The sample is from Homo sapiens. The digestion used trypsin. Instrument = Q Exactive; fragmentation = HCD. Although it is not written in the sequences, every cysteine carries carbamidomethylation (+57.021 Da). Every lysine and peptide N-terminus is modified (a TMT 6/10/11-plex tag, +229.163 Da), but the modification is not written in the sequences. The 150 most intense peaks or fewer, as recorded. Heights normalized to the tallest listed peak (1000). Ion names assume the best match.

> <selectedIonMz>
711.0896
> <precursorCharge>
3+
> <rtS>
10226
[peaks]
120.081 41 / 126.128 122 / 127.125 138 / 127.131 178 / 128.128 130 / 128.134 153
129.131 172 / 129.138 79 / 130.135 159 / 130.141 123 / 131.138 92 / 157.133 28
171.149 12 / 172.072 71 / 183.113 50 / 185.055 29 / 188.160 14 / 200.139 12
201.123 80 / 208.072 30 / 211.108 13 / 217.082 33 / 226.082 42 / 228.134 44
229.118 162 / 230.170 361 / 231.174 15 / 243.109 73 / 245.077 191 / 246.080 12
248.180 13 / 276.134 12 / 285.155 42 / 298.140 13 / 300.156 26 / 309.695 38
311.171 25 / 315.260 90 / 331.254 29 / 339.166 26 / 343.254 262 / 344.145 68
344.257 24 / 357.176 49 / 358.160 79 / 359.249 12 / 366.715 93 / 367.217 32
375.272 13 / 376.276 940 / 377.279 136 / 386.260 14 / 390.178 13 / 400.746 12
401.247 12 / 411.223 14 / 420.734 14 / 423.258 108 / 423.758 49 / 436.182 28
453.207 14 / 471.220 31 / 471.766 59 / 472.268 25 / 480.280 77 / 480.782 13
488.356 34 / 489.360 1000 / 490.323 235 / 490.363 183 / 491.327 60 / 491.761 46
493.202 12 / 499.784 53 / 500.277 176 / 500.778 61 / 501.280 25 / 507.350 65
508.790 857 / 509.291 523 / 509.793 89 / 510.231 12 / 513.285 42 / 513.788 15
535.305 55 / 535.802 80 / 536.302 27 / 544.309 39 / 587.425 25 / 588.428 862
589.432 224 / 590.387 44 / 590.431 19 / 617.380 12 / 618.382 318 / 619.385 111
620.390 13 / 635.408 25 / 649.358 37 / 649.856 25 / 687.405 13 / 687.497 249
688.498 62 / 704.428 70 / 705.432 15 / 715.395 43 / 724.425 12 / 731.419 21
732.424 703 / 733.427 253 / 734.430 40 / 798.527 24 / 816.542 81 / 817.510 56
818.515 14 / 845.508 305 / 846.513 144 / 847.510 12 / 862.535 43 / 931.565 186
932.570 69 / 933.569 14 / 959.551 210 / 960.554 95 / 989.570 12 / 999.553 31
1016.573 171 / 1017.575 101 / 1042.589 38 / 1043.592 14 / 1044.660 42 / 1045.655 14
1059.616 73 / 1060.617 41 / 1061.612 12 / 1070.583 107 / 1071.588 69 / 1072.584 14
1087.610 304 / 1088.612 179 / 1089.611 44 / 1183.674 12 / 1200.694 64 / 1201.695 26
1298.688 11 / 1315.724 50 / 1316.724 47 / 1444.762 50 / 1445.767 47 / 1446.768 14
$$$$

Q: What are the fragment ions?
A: y1 +K 376.276, y2 +L 489.360, y3 +V 588.428, y4 +V 687.497, y5 +E 816.542, y6 +D 931.565, y7 +L 1044.660, b1 +I 343.254, b2 +F 490.323, b3 +Q 618.382, b4 +N 732.424, b5 +L 845.508, b6 +N 959.551, b7 +G 1016.573, b8 +A 1087.610, b9 +L 1200.694, b10 +D 1315.724, b11 +E 1444.762, y1-NH3 359.249, y5-H2O 798.527, b4-NH3 715.395, b7-NH3 999.553, b8-NH3 1070.583, b9-NH3 1183.674, b10-NH3 1298.688, a1 315.260, a3 590.387, a4 704.428, a5 817.510, a8 1059.616, int. NG 172.072, int. NL-CO 200.139, int. LD-CO 201.123, int. DE-CO 217.082, int. NL 228.134, int. LD 229.118, int. QN 243.109, int. DE 245.077, int. FQ 276.134, int. LNG 285.155, int. ALD 300.156, int. DEV 344.145, int. GALD 357.176, int. LDE 358.160, int. FQN 390.178, imm. F 120.081, whole tag 230.170, reporter ion 126.128, reporter ion 127.125, reporter ion 127.131, reporter ion 128.128, reporter ion 128.134, reporter ion 129.131, reporter ion 129.138, reporter ion 130.135, reporter ion 130.141, reporter ion 131.138, whole tag M+1 231.174, int. DE M+1 246.080, b1 M+1 344.257, y1 M+1 377.279, y2 M+1 490.363, b2 M+1 491.327, y3 M+1 589.432, y3 M+2 590.431, b3 M+1 619.385, b3 M+2 620.390, y4 M+1 688.498, a4 M+1 705.432, b4 M+1 733.427, b4 M+2 734.430, a5 M+1 818.515, b5 M+1 846.513, b5 M+2 847.510, y6 M+1 932.570, y6 M+2 933.569, b6 M+1 960.554, b7 M+1 1017.575, y7 M+1 1045.655, a8 M+1 1060.617, a8 M+2 1061.612, b8-NH3 M+1 1071.588, b8-NH3 M+2 1072.584, b8 M+1 1088.612, b8 M+2 1089.611, b9 M+1 1201.695, b10 M+1 1316.724, b11 M+1 1445.767, b11 M+2 1446.768

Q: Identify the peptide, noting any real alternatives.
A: IFQNLNGALDEVVLK 99%

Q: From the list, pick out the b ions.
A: b1, b2, b3, b4, b5, b6, b7, b8, b9, b10 and b11.

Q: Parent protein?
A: Multifunctional procollagen lysine hydroxylase and glycosyltransferase LH3 (PLOD3, O60568), residues 218 to 232.

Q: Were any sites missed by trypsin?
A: None were missed.

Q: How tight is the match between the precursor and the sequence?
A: We calculate m/z 711.0891, so the error is +0.7 ppm.